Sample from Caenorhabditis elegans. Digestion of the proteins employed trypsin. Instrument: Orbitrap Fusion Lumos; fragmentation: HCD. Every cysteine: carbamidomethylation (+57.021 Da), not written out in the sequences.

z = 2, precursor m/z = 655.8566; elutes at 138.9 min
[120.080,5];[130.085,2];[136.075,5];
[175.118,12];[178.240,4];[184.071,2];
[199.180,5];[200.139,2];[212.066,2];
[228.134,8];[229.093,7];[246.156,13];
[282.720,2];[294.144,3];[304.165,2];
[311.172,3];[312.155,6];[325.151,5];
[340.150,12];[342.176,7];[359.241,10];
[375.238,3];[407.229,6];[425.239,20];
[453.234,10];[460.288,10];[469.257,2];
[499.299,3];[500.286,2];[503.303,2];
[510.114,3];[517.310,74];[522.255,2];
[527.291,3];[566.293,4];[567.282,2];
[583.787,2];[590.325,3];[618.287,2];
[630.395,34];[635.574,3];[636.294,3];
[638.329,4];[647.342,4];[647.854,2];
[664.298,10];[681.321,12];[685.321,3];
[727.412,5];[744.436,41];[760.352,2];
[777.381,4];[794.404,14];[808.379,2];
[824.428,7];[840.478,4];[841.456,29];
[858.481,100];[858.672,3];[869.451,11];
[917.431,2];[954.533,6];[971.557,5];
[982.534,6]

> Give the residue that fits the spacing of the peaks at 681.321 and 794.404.
A gap of 113.083 fits leucine or isoleucine (L/I), residue mass 113.084.

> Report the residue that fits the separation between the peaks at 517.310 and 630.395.
With a residue mass of 113.084, leucine or isoleucine (L/I) matches the gap of 113.085.

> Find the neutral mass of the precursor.
The m/z less the proton mass (1.00728), all multiplied by 2, is 1309.699 Da.

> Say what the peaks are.
175.12 is y1 +R; 246.16 is y2 +A; 359.24 is y3 +I; 460.29 is y4 +T; 517.31 is y5 +G; 630.40 is y6 +L; 744.44 is y7 +N; 858.48 is y8 +N; 971.56 is y9 +I; 340.15 is b3 +[Gln->pyro-Glu]-QDL; 453.23 is b4 +I; 567.28 is b5 +N; 681.32 is b6 +N; 794.40 is b7 +L; 499.30 is y5-H2O; 500.29 is y5-NH3; 727.41 is y7-NH3; 841.46 is y8-NH3; 954.53 is y9-NH3; 664.30 is b6-NH3; 777.38 is b7-NH3; 312.16 is a3; 425.24 is a4; 647.34 is parent-NH3 2+; 200.14 is int IN-CO; 228.13 is int IN; 229.09 is int NN; 342.18 is int INN

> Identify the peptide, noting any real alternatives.
[Gln->pyro-Glu]-QDLINNLGTIAR
Reliability: 0.99

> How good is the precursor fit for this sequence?
By calculation the m/z is 655.8568, which means an error of -0.3 ppm.

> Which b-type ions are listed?
b3, b4, b5, b6 and b7.

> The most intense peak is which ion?
For m/z 858.481, the assignment is y8: the last 8 residues (NNLGTIAR), charge 1+.